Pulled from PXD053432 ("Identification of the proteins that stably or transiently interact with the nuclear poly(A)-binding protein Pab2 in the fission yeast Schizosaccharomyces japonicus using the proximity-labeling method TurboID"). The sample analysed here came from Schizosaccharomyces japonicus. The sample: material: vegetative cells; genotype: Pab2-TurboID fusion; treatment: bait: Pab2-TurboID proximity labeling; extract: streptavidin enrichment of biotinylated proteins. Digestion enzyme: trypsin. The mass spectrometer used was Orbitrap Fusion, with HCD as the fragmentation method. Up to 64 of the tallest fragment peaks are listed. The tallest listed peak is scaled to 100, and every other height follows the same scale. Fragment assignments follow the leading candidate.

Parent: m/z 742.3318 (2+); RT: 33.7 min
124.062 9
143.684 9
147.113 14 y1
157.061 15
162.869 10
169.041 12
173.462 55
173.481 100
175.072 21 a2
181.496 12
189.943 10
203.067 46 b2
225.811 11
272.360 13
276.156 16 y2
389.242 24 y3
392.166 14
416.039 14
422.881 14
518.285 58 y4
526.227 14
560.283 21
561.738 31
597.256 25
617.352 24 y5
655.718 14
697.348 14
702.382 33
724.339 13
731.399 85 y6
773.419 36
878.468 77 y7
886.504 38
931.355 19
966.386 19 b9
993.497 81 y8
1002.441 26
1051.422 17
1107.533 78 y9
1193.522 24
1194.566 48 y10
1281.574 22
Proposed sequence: SDSSNDFNVELEK
Certainty: secure, 99%
Not ruled out: none
Precursor mass error: +1.1 ppm | Matched intensity: 48% | Protein match: Topoisomerase II-associated deadenylation-dependent mRNA-decapping factor (pdc2, B6K1V3) | Protein's organism: Schizosaccharomyces japonicus | Residues whose order the peaks leave open: S1-D2